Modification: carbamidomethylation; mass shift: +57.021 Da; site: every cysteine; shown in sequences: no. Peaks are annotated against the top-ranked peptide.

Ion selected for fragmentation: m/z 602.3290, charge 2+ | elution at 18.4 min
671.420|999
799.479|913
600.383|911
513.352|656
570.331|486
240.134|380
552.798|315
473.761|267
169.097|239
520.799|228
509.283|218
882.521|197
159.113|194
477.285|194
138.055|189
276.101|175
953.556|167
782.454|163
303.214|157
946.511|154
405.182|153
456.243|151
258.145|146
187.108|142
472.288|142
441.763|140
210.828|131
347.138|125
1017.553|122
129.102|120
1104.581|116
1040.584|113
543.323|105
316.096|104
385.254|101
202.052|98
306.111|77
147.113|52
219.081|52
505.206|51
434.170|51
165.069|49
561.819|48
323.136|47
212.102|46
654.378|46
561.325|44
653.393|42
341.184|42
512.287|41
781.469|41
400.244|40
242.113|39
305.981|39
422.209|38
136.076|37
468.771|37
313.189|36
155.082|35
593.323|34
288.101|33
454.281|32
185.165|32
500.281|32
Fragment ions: 671.420 y6 | 799.479 y7 | 600.383 y5 | 513.352 y4 | 570.331 p-CH4SO++ | 240.134 b3-H2O | 552.798 y10++ | 473.761 y8++ | 169.097 b2-H2O | 520.799 y10-CH4SO++ | 509.283 y9++ | 882.521 y8-CH4SO | 159.113 a2 | 276.101 int M[Oxidation]Q | 953.556 y9-CH4SO | 782.454 y7-NH3 | 303.214 y2 | 946.511 y8 | 405.182 b4 | 258.145 b3 | 187.108 b2 | 441.763 y8-CH4SO++ | 347.138 int AM[Oxidation]Q | 1017.553 y9 | 129.102 y1-H2O | 1104.581 y10 | 1040.584 y10-CH4SO | 306.111 int SAM[Oxidation] | 147.113 y1 | 219.081 int AM[Oxidation] | 434.170 int SAM[Oxidation]Q | 341.184 b4-CH4SO | 781.469 y7-H2O | 400.244 y7++ | 593.323 p-H2O++ | 288.101 int SAM[Oxidation]-H2O | 454.281 int SPIR
Matches: {"VSAM[Oxidation]QASPIRK": 0.99}
Modifications: oxidation on M4
Chemical formula: C50H90N16O16S
Explained intensity: 81%
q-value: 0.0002
Source protein: Aminotransferase (aspB, Q18BK6)
Protein's organism: Clostridioides difficile
Observed mass: 1202.643 Da
Order taken from the database: P8-I9

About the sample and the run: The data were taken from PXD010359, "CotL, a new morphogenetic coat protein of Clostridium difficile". The biological material was derived from Clostridioides difficile 630. Recorded for this sample: strain: 630; material: spores; extract: total spore proteins, urea 8 M. The proteins had been digested by trypsin. Spectra were recorded on Q Exactive HF using HCD fragmentation.